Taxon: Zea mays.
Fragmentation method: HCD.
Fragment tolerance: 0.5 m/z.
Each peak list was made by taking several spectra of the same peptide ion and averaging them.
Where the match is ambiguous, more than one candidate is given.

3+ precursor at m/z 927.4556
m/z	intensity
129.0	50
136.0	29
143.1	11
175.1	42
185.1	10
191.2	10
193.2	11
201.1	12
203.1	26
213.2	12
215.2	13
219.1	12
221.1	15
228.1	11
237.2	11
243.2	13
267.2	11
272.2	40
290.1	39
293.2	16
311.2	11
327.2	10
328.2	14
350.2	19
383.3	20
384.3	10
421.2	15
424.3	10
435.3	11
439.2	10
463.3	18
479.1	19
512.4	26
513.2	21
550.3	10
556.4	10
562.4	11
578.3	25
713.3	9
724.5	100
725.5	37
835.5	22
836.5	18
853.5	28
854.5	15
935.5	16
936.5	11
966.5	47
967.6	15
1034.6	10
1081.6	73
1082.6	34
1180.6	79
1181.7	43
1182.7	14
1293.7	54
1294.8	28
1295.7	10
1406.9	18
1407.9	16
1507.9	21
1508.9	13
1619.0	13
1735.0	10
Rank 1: AMSMYGYEIVQTLIVDIEPDEHVK
Chance of being right: 0.99
Modifications: none
Elemental formula: C124H194N28O40S2
Calculated mass: 2779.3449 Da
Explained intensity: 64%
Bond coverage: 14 of 23
Peak identities:
129.0	50	unassigned
136.0	29	Y immonium
143.1	11	unassigned
175.1	42	a2
185.1	10	b2-H2O
191.2	10	unassigned
193.2	11	unassigned
201.1	12	unassigned
203.1	26	b2
213.2	12	unassigned
215.2	13	unassigned
219.1	12	unassigned
221.1	15	unassigned
228.1	11	y2-H2O
237.2	11	unassigned
243.2	13	unassigned
267.2	11	unassigned
272.2	40	b3-H2O
290.1	39	b3
293.2	16	unassigned
311.2	11	unassigned
327.2	10	unassigned
328.2	14	unassigned
350.2	19	unassigned
383.3	20	y3
384.3	10	unassigned
421.2	15	b4
424.3	10	unassigned
435.3	11	unassigned
439.2	10	unassigned
463.3	18	unassigned
479.1	19	unassigned
512.4	26	y4
513.2	21	unassigned
550.3	10	unassigned
556.4	10	unassigned
562.4	11	unassigned
578.3	25	unassigned
713.3	9	unassigned
724.5	100	y6
725.5	37	y6+i
835.5	22	y7-H2O
836.5	18	unassigned
853.5	28	y7
854.5	15	y7+i
935.5	16	unassigned
936.5	11	unassigned
966.5	47	y8
967.6	15	y8+i
1034.6	10	unassigned
1081.6	73	y9
1082.6	34	y9+i
1180.6	79	y10
1181.7	43	y10+i
1182.7	14	unassigned
1293.7	54	y11
1294.8	28	y11+i
1295.7	10	unassigned
1406.9	18	y12
1407.9	16	y12+i
1507.9	21	y13
1508.9	13	y13+i
1619.0	13	unassigned
1735.0	10	y15